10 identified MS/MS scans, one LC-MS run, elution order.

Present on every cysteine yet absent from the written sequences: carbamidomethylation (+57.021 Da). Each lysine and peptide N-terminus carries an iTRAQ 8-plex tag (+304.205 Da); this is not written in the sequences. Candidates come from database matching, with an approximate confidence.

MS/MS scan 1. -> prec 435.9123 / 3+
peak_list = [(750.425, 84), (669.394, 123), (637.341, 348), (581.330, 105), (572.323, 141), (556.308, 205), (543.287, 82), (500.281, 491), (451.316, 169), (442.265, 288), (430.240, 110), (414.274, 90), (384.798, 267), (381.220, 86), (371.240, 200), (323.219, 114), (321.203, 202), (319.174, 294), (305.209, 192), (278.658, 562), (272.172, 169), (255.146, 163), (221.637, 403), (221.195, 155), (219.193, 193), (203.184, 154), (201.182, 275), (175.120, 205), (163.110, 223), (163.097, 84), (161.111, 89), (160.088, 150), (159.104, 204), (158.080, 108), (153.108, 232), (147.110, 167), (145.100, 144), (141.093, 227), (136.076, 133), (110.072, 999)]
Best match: HNLHEVPR - very high, 99%
Labelled peaks: H immonium (110.072); y1 (175.120); b1(2+) (221.637); y2-17 (255.146); y2 (272.172); b2(2+) (278.658); y5(2+) (319.174); y3 (371.240); a1 (414.274); prec-17(3+) (430.240); b1 (442.265); y4 (500.281); b2 (556.308); y5 (637.341); b3 (669.394); y6 (750.425)

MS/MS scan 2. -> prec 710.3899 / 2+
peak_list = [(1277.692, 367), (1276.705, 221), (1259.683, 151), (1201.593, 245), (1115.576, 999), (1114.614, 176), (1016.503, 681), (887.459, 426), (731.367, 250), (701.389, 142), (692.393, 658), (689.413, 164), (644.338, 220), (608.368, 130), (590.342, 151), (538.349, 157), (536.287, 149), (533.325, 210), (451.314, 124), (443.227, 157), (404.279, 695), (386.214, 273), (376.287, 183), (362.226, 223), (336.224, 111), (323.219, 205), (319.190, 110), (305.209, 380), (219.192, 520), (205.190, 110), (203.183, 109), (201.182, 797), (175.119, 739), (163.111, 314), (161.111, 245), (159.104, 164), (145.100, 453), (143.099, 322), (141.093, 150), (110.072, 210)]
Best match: VEGVSPSPTSR - very high, 99%
Labelled peaks: y1 (175.119); a1 (376.287); b1 (404.279); y4-17 (443.227); b2 (533.325); b3 (590.342); y6 (644.338); b4 (689.413); prec-18(2+) (701.389); y7 (731.367); y9 (887.459); y10 (1016.503)

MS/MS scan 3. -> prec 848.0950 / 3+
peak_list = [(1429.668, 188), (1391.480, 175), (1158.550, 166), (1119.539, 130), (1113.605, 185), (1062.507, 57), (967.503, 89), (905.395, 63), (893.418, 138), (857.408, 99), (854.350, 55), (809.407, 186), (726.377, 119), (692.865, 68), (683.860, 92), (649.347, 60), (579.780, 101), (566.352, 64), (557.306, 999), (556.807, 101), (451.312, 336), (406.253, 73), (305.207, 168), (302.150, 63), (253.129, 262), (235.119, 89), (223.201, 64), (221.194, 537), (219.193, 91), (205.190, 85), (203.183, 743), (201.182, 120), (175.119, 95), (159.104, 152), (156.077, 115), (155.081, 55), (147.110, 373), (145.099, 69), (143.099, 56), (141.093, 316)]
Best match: TCKDPSSPGFMCDK - very high, 99%
Labelled peaks: b1 (406.253); y1 (451.312); b4(2+) (557.306); y2 (566.352); y7(2+) (579.780); b6(2+) (649.347); b7-18(2+) (683.860); b7(2+) (692.865); y3 (726.377); y4 (857.408); b4 (1113.605); y7 (1158.550); y10 (1429.668)

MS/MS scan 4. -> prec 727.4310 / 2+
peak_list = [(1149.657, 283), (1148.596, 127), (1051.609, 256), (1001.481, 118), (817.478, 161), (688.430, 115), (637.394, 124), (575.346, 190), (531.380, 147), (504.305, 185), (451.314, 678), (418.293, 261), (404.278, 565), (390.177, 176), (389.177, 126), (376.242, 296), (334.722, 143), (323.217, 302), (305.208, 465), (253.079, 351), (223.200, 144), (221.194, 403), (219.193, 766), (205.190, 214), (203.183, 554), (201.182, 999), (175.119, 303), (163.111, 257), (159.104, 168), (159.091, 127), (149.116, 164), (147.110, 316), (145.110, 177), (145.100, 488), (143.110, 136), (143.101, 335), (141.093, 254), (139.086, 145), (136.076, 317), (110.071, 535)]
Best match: AQALEWK - very high, 99%
Labelled peaks: W immonium (159.091); b1 (376.242); y1 (451.314); b2 (504.305); b3 (575.346); y2 (637.394); b4 (688.430); b5 (817.478)

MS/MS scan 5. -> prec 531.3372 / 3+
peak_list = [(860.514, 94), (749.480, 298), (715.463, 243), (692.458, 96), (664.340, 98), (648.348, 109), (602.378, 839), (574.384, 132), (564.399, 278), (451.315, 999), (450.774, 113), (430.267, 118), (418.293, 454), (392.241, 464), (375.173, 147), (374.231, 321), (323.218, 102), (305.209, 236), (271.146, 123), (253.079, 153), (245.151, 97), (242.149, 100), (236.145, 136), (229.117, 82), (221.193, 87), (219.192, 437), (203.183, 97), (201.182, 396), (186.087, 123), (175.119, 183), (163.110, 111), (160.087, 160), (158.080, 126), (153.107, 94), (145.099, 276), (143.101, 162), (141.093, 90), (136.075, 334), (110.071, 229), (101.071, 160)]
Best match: SPLLQGGALK - very high, 99%
Labelled peaks: Q immonium (101.071); internal-GGA (186.087); internal-GAL (242.149); whole tag (305.209); b1 (392.241); y1 (451.315); y2 (564.399); a3 (574.384); b3 (602.378); y4 (692.458); b4 (715.463); y5 (749.480); y6-17 (860.514)

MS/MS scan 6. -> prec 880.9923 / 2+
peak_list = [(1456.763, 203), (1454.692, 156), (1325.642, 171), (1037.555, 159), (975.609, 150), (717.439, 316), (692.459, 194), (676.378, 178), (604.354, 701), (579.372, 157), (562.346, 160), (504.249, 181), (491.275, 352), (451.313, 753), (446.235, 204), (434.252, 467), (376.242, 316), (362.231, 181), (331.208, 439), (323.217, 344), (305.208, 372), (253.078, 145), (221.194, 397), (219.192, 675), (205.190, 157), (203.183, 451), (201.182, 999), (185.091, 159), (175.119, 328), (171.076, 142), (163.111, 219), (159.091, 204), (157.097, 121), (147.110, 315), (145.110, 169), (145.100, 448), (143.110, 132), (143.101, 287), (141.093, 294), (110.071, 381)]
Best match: GEITFANLCK - very high, 99%
Labelled peaks: whole tag (305.208); b1 (362.231); y1 (451.313); b2 (491.275); b3 (604.354); b7 (1037.555)

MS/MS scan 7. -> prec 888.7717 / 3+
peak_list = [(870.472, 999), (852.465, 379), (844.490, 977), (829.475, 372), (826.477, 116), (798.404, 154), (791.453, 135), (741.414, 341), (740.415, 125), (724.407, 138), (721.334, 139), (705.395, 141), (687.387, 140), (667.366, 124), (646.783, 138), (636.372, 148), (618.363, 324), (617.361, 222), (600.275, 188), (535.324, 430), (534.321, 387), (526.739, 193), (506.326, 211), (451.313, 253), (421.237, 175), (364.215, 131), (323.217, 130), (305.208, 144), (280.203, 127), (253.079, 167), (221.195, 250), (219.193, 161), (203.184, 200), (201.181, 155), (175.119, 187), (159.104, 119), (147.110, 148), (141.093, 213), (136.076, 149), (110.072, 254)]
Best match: DHSGGFM[+15.9949]FIEADEALSGEK - high, 90%
Labelled peaks: H immonium (110.072); whole tag (305.208); y1 (451.313); b7(2+) (526.739); b8(2+) (600.275); b10(2+) (721.334); y4 (724.407); y12-17(2+) (798.404)

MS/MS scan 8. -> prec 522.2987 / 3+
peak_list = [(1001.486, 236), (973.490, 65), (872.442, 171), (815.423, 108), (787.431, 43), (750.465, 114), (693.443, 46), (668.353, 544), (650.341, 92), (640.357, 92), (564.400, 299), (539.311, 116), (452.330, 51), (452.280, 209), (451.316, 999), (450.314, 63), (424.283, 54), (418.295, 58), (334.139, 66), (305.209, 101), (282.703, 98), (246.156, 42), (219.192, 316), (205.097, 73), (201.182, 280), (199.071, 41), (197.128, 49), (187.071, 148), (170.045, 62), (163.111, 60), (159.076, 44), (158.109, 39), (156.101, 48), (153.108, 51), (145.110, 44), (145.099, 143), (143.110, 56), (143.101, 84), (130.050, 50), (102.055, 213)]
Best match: FSEFGEIK - very high, 99%
Labelled peaks: E immonium (102.055); internal-GE-28 (159.076); internal-GE (187.071); internal-FG (205.097); y2(2+) (282.703); internal-EFG (334.139); a1 (424.283); y1 (451.316); b1 (452.280); b2 (539.311); y2 (564.400); a3 (640.357); b3-18 (650.341); b3 (668.353); y3 (693.443); y4 (750.465); a4 (787.431); b4 (815.423); b5 (872.442); a6 (973.490); b6 (1001.486)

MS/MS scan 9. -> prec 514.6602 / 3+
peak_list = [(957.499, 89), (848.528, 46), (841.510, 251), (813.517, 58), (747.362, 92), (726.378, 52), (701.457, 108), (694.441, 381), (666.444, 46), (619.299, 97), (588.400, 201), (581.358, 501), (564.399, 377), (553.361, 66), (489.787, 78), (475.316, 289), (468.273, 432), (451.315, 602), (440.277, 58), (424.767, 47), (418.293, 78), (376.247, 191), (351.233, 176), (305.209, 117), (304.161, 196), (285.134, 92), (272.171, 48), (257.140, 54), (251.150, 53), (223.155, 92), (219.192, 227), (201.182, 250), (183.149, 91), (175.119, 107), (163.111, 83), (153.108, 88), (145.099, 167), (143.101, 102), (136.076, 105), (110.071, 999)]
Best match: YIIFHIK - very high, 99%
Labelled peaks: H immonium (110.071); Y immonium (136.076); internal-HI-28 (223.155); internal-HI (251.150); internal-FH-28 (257.140); internal-FH (285.134); whole tag (305.209); y3(2+) (351.233); y4(2+) (424.767); a1 (440.277); y1 (451.315); b1 (468.273); b5(2+) (489.787); a2 (553.361); y2 (564.399); b2 (581.358); a3 (666.444); b3 (694.441); y3 (701.457); a4 (813.517); b4 (841.510); y4 (848.528)

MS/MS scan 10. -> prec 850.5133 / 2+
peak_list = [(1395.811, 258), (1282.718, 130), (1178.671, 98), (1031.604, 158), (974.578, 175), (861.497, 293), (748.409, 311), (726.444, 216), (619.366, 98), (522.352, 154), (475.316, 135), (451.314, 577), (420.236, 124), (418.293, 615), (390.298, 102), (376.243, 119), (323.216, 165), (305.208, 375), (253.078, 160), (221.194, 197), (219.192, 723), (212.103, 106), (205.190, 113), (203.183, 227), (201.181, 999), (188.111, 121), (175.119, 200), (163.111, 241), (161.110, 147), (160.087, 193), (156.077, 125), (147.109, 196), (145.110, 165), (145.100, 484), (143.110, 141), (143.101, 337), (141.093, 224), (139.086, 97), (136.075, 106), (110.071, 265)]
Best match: LGGSEIIGFAK - very high, 99%
Labelled peaks: a1 (390.298); b1 (418.293); y1 (451.314); b2 (475.316); y2 (522.352); b4 (619.366); y4 (726.444); b5 (748.409); b6 (861.497); b7 (974.578); b8 (1031.604); b9 (1178.671); y10 (1282.718)

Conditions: The biological source of the sample is Penaeus vannamei. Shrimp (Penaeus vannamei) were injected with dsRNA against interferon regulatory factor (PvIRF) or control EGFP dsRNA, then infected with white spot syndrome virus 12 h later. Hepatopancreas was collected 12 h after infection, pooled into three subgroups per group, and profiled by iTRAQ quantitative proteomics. Sample conditions: material: hepatopancreas; treatment: white spot syndrome virus infection; time: 12 h post infection. The digest was prepared with trypsin. The instrument in this experiment was Q Exactive HF.